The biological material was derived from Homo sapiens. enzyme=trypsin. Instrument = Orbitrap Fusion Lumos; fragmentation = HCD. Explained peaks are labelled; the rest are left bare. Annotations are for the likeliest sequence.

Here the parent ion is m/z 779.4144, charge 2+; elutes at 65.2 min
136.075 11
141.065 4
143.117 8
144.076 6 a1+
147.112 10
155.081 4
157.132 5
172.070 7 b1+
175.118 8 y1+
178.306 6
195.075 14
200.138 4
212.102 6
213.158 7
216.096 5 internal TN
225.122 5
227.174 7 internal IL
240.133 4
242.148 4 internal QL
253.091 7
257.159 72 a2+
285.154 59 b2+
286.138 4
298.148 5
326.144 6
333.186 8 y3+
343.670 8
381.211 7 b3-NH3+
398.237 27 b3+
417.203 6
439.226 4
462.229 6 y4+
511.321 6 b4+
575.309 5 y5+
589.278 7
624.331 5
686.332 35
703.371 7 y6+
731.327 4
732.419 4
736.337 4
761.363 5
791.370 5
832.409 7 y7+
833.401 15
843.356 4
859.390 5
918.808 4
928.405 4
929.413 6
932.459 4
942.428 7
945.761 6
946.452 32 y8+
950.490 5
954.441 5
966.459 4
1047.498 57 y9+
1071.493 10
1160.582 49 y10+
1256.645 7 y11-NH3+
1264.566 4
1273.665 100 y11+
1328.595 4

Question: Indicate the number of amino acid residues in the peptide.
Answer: Peptide length = 13 residues.

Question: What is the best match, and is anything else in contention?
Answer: [+57.0215]-NILLTNEQLESAR
Confidence: 0.85